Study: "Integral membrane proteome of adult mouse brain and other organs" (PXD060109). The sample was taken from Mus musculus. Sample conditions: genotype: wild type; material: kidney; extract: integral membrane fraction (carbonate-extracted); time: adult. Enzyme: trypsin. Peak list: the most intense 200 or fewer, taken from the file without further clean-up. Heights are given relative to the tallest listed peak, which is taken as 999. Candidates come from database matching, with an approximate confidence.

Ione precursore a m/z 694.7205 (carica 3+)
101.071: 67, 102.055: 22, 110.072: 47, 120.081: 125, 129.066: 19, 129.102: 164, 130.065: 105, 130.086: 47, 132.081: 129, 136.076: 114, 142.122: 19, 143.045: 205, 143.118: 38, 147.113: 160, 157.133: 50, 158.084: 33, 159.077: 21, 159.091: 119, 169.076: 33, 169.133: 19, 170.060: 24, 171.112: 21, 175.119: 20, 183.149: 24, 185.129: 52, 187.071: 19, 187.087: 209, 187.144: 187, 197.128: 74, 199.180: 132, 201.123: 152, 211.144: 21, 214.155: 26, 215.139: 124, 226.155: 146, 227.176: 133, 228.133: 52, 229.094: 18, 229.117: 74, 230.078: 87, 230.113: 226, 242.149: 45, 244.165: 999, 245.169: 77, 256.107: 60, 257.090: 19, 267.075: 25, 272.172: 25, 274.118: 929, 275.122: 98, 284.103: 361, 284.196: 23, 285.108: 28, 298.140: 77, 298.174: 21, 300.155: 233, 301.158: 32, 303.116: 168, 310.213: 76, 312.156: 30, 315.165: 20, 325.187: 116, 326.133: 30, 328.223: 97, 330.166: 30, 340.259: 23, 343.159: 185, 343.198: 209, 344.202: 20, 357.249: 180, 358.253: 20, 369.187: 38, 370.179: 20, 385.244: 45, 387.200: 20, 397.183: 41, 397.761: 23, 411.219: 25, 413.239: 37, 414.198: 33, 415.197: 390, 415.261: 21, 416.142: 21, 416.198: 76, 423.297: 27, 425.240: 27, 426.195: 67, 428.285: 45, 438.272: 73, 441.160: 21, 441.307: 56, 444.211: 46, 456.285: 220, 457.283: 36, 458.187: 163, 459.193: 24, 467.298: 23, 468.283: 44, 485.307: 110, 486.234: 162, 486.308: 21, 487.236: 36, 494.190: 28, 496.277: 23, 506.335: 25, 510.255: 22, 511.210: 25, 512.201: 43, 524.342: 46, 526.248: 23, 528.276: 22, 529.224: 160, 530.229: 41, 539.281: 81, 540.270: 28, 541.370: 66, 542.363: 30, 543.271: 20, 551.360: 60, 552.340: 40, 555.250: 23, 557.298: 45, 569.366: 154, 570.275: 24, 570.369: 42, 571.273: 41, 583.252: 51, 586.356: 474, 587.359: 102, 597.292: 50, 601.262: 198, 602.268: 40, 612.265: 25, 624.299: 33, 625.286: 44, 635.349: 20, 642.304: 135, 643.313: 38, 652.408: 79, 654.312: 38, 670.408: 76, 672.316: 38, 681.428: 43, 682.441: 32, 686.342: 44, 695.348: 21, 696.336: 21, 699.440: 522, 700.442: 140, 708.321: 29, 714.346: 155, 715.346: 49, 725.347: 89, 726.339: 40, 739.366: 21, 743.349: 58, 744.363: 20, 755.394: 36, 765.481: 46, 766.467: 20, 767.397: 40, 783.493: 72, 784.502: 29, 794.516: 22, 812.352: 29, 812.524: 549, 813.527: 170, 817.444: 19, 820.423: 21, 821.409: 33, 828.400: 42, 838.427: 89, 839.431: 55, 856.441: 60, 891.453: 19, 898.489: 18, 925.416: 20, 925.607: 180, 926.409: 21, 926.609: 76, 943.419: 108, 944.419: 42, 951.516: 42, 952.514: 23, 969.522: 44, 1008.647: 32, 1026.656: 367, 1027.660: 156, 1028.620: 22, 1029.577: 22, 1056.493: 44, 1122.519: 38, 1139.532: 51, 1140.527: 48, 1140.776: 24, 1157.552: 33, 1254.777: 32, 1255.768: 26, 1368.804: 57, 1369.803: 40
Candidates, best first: {"DWLADINDITILLTQIPK": "99%"}
PTMs: none | Matched intensity: 69% | Backbone bonds with an ion: 15 of 17 | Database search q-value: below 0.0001 | Source protein: Lysosomal acid lipase/cholesteryl ester hydrolase (Lipa, Q9Z0M5) | Residues: 343-360 | Neutral mass: 2081.140 Da
Identified fragments:
147.113,y1
244.165,y2
357.249,y3
485.307,y4
586.356,y5
699.440,y6
812.524,y7
925.607,y8
1026.656,y9
1254.777,y11
1368.804,y12
415.197,b3
486.234,b4
601.262,b5
714.346,b6
943.419,b8
1056.493,b9
1157.552,b10
129.102,y1-H2O
130.086,y1-NH3
226.155,y2-H2O
467.298,y4-H2O
468.283,y4-NH3
681.428,y6-H2O
794.516,y7-H2O
397.761,y7-H2O²⁺
1008.647,y9-H2O
284.103,b2-H2O
397.183,b3-H2O
583.252,b5-H2O
696.336,b6-H2O
1139.532,b10-H2O
274.118,a2
387.200,a3
157.133,internal LA-CO
159.077,internal AD-CO
183.149,internal IP-CO
185.129,internal LA
187.071,internal AD
187.144,internal IT-CO
197.128,internal IT-H2O
199.180,internal IL-CO
201.123,internal DI-CO
211.144,internal IP
214.155,internal QI-CO
215.139,internal IT
227.176,internal IL
228.133,internal IN
229.117,internal DI
230.078,internal ND
230.113,internal TQ
242.149,internal QI
300.155,internal LAD
310.213,internal ITI-H2O
312.156,internal DIT-H2O
325.187,internal LTQ-H2O
328.223,internal ITI
330.166,internal DIT
340.259,internal ILL
343.159,internal DIN
343.198,internal LTQ
413.239,internal LADI
414.198,internal ADIN
441.307,internal ITIL
444.211,internal NDIT
456.285,internal LLTQ
458.187,internal DIND
101.071,immonium Q
159.091,immonium W
245.169,y2 M+1
275.122,a2 M+1
285.108,b2-H2O M+1
301.158,internal LAD M+1
344.202,internal LTQ M+1
358.253,y3 M+1
416.198,b3 M+1
459.193,internal DIND M+1
486.308,y4 M+1
487.236,b4 M+1
587.359,y5 M+1
602.268,b5 M+1
700.442,y6 M+1
715.346,b6 M+1
813.527,y7 M+1
926.609,y8 M+1
944.419,b8 M+1
1027.660,y9 M+1
1140.527,b10-H2O M+1
1369.803,y12 M+1